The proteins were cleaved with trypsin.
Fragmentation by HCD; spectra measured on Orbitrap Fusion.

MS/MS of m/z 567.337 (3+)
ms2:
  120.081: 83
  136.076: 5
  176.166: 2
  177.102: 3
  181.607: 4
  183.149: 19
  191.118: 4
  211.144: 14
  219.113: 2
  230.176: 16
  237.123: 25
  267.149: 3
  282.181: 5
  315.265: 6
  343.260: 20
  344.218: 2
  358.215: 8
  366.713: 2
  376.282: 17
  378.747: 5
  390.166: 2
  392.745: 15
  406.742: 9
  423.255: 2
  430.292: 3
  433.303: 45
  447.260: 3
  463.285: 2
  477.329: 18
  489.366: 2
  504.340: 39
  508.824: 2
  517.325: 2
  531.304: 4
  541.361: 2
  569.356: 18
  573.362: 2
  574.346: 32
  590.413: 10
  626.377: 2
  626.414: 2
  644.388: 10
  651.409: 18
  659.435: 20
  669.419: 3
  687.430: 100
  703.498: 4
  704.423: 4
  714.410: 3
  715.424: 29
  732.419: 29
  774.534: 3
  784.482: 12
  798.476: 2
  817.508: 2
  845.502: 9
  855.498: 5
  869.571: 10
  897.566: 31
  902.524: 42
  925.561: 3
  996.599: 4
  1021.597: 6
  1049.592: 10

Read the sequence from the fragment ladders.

The 3+ precursor at m/z 567.337 corresponds to a neutral mass of 1698.989 Da.

y series | from C-terminus | start H2O + H+ (19.018):
y1 376.282: +357.264 = K(+229.16)
y2 433.303: +57.021 = G
y3 504.340: +71.037 = A
y4 651.409: +147.069 = F
y5 798.476: +147.067 = F
y6 855.498: +57.022 = G
Last y ion to whole peptide (MH+): 844.50 = a stretch of undetermined residues

b ladder, read from the N-terminal end, beginning with a proton (1.007):
b1 343.260: +342.253 = L/I with the terminal +229.16
b3 569.356: +226.096 = maybe E + P; order not shown
b4 732.419: +163.063 = Y
b5 845.502: +113.083 = L/I
b6 902.524: +57.022 = G
b7 1049.592: +147.068 = F

Result: [TMT6plex]-L[226.096]YLGFFAGK[TMT6plex], incomplete where a mass is shown. Leu and Ile weigh the same, so both are written L.

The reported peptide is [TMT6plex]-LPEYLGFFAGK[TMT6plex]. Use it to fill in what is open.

The gap of 226.096 is PE, calculated 226.095.
Total: 1698.975 Da calculated, 1698.989 Da from the precursor.

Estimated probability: 99%
Peak assignments: 120.081 is imm. F; 136.076 is imm. Y; 191.118 is int FA-CO; 219.113 is int FA; 315.265 is a1; 343.260 is b1; 376.282 is y1; 433.303 is y2; 504.340 is y3; 541.361 is a3; 569.356 is b3; 651.409 is y4; 704.423 is a4; 714.410 is b4-H2O; 732.419 is b4; 798.476 is y5; 817.508 is a5; 845.502 is b5; 855.498 is y6; 902.524 is b6; 1021.597 is a7; 1049.592 is b7